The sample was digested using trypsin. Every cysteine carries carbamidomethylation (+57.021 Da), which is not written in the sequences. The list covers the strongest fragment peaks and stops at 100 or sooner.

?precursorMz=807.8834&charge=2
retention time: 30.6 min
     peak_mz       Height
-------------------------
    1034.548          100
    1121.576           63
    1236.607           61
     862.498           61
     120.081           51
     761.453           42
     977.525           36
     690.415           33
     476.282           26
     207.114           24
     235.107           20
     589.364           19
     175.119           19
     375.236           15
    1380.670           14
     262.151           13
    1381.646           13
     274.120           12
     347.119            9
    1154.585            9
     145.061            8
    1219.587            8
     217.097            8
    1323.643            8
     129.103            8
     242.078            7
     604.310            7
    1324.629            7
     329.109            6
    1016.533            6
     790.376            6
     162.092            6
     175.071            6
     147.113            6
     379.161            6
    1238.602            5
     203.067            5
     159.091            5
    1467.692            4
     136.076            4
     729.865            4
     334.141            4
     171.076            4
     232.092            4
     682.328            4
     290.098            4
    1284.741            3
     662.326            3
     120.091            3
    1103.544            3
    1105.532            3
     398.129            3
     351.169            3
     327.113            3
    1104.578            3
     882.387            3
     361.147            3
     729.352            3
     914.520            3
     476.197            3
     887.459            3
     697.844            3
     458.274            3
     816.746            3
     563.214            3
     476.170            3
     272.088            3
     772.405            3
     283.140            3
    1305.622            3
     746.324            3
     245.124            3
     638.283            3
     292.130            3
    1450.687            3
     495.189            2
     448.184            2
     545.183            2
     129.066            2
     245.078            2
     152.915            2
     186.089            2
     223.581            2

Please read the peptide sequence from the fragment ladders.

The precursor at m/z 807.8834, charge 2+, has a neutral mass of 1613.752 Da.

y ions in order from the C-terminus, measured from water plus a proton (19.018):
y1 175.119: +156.101 = R
y2 262.151: +87.032 = S
y3 375.236: +113.085 = L/I
y4 476.282: +101.046 = T
y5 589.364: +113.082 = L/I
y6 690.415: +101.051 = T
y7 761.453: +71.038 = A
y8 862.498: +101.045 = T
y9 977.525: +115.027 = a gap consistent with D
y10 1034.548: +57.023 = G
y11 1121.576: +87.028 = S
y12 1236.607: +115.031 = a gap consistent with D
y13 1323.643: +87.036 = S
y14 1380.670: +57.027 = G
y15 1467.692: +87.022 = S
End of the y ladder to MH+: 147.07 = F

b ions in order from the N-terminus, measured from a proton (1.007):
b2 235.107: +234.100 = a gap consistent with A + Y, or F + S, or H + P
b3 292.130: +57.023 = G
b4 379.161: +87.031 = S

Result: FSGS[115.031]SG[115.027]TATLTLSR, incomplete where a mass is shown. L stands for leucine or isoleucine, which have the same mass.

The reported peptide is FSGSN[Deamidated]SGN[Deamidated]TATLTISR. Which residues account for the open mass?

115.031 = N[Deamidated] (calculated 115.027)
115.027 = N[Deamidated] (calculated 115.027)
Its calculated mass is 1613.753 Da, and the precursor gives 1613.752.

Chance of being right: 99%
Identified fragments: y10+ = 1034.55; y11+ = 1121.58; y12+ = 1236.61; y8+ = 862.50; imm. F = 120.08; y7+ = 761.45; y9+ = 977.53; y6+ = 690.42; y4+ = 476.28; a2+ = 207.11; b2+ = 235.11; y5+ = 589.36; y1+ = 175.12; y3+ = 375.24; y14+ = 1380.67; y2+ = 262.15; b3-H2O+ = 274.12; int(SGSN[Deamidated]) = 347.12; int(SG) = 145.06; y12-NH3+ = 1219.59; b2-H2O+ = 217.10; y13+ = 1323.64; y10-H2O+ = 1016.53; int(SN[Deamidated]-CO) = 175.07; b4+ = 379.16; int(SN[Deamidated]) = 203.07; y15+ = 1467.69; int(SGS) = 232.09; y14-NH3++ = 682.33; int(SN[Deamidated]S) = 290.10; y13++ = 662.33; a4+ = 351.17; b4-H2O+ = 361.15; y4-H2O+ = 458.27; b6-H2O+ = 563.21; int(SN[Deamidated]S-H2O) = 272.09; y13-H2O+ = 1305.62; y2-NH3+ = 245.12; b3+ = 292.13